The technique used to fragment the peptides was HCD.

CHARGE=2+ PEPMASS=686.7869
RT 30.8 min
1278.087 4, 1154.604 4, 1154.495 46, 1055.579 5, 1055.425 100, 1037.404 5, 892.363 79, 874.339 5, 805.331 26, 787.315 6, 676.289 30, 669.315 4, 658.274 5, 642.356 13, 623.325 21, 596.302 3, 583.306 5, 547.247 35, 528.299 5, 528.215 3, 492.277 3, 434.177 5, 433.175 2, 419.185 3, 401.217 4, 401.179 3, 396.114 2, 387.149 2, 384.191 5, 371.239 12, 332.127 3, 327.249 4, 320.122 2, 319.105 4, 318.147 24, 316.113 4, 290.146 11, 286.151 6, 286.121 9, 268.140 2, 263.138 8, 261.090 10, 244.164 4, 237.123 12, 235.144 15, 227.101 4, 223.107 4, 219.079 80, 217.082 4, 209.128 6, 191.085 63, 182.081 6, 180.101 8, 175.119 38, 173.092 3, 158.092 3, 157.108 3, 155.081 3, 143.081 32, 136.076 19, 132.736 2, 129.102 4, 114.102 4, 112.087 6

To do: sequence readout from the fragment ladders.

Charge 2+ and m/z 686.7869 put the neutral mass of the precursor at 1371.559 Da.

y ions in order from the C-terminus, measured from water plus a proton (19.018):
y1 175.119: +156.101 = R
y2 290.146: +115.027 = D
y3 419.185: +129.039 = E
y? 547.247: +128.062 = a gap consistent with Q, or A + G
y? 676.289: +129.042 = E
y? 805.331: +129.042 = E
y? 892.363: +87.032 = S
y? 1055.425: +163.062 = Y
y? 1154.495: +99.070 = V
From the last y ion to the whole peptide (MH+): 218.07 = a gap consistent with A + M(+15.99), or M + S

b series, N-terminal end first, starting from the mass of a proton (1.007):
b2 219.079: +218.072 = a gap consistent with A + M(+15.99), or M + S
b3 318.147: +99.068 = V

Combined: <218.072>VYSEE<128.062>EDR. These steps give only the mass of each gap.

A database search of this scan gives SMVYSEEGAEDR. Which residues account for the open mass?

SM weighs 218.073, for the gap of 218.072.
GA weighs 128.059, for the gap of 128.062.
Its calculated mass is 1371.561 Da, and the precursor gives 1371.559.

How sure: 99%
Fragment matches:
175.12  y1
290.15  y2
419.19  y3
547.25  y5
676.29  y6
805.33  y7
892.36  y8
1055.43  y9
528.22  y9^2
1154.50  y10
219.08  b2
318.15  b3
157.11  y1-18
158.09  y1-17
401.18  y3-18
658.27  y6-18
787.32  y7-18
191.09  a2
217.08  internal SE
235.14  internal VY-28
263.14  internal VY
316.11  internal EEG
387.15  internal EEGA
112.09  immonium R-17
136.08  immonium Y